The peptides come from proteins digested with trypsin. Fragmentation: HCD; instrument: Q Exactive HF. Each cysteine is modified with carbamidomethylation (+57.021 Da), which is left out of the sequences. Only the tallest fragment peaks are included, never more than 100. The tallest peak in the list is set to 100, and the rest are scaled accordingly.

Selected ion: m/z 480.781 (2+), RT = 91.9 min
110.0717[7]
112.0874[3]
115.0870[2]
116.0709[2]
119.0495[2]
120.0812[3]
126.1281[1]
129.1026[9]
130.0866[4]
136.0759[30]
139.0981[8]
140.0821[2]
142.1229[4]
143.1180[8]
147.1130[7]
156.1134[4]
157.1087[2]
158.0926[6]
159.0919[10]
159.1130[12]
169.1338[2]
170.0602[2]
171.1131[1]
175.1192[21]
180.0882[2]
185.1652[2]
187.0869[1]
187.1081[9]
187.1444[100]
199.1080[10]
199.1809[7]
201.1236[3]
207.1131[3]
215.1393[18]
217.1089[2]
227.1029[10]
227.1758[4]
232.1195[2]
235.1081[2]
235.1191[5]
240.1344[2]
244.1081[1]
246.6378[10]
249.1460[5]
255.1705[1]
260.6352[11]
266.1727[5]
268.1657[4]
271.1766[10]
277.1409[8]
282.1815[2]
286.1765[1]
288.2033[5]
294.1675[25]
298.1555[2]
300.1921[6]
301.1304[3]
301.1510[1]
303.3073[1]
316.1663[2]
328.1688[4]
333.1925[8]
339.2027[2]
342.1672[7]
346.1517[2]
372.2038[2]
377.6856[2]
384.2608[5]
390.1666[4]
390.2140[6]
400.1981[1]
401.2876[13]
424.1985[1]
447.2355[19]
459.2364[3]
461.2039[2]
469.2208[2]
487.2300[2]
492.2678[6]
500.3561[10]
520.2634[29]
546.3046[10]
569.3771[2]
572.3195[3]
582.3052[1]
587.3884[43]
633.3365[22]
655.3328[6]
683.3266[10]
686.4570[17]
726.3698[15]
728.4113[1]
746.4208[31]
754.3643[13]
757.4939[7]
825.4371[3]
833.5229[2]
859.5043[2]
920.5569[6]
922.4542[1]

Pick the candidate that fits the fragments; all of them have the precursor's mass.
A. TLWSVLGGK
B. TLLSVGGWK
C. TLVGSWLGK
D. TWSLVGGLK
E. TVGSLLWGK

Best fit: B
Ion types: b and y; matched: 4 for A, 9 for B, 4 for C, 2 for D and 4 for E.

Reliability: 99%
Ions assigned: {"y1+": 147.11, "y2+": 333.19, "y3+": 390.21, "y4+": 447.24, "y5+": 546.30, "y6+": 633.34, "y7+": 746.42, "y8+": 859.50, "b2+": 215.14, "y1-H2O+": 129.10, "y1-NH3+": 130.09, "y2-NH3+": 316.17, "y3-H2O+": 372.20, "y7-H2O+": 728.41, "a2+": 187.14, "int LSV-H2O": 282.18, "int LSV": 300.19, "int GGW": 301.13, "int SVGG": 301.15, "int VGGW": 400.20, "imm. W": 159.09}
Probable second peptide in the scan: RHPEYAVSVLLR, 3+, precursor 480.61. Ions: y1+ 175.12, y2+ 288.20, b2+ 294.17, y3+ 401.29, y4+ 500.36, b4+ 520.26, y5+ 587.39, b5+ 683.33, y6+ 686.46, b6+ 754.36, y7+ 757.49, y8+ 920.56